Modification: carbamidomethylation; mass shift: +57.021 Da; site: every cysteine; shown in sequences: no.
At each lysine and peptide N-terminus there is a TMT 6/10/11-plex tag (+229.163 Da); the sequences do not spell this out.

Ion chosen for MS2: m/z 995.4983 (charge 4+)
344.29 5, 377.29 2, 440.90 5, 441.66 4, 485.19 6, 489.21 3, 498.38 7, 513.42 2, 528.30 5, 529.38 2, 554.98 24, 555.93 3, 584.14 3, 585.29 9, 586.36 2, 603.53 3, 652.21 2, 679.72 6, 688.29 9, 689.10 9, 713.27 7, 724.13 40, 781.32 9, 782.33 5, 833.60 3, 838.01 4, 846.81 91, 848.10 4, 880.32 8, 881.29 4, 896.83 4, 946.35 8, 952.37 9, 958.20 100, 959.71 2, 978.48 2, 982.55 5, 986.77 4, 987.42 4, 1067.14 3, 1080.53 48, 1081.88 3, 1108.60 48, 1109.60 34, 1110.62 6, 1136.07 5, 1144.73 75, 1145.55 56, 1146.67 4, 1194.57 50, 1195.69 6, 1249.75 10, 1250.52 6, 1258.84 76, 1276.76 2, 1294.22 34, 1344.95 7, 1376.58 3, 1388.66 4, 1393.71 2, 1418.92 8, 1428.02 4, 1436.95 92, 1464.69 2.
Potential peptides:
  NPSGPVVDLPSTAQVEPSVTYTSLGQETEEEPHVR	good
Mods: only the fixed ones | Chemical formula: C169[13C]4H273N44[15N]O62 | Matched intensity: 34% | Bonds covered: 10 of 34 | Protein: Solute carrier family 35 member F1 (Slc35f1, Q8BGK5) | Precursor neutral mass: 3977.964 Da
Ions assigned:
mz,ion
958.20,y26³⁺
1144.73,y20²⁺
1108.60,b9
1109.60,b9 isotope
554.98,b9²⁺
781.32,b6
585.29,b4
688.29,y18³⁺
880.32,b7
782.33,b6 isotope
528.30,b3
344.29,b1
881.29,b7 isotope
1376.58,b12-NH3
1393.71,b12
1464.69,b13
586.36,b4 isotope
529.38,b3 isotope

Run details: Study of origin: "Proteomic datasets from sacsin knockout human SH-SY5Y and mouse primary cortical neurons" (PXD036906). The material is from Mus musculus. Protease used: trypsin. The fragmentation method was CID. The fragment scans are low resolution (about ±0.5 m/z).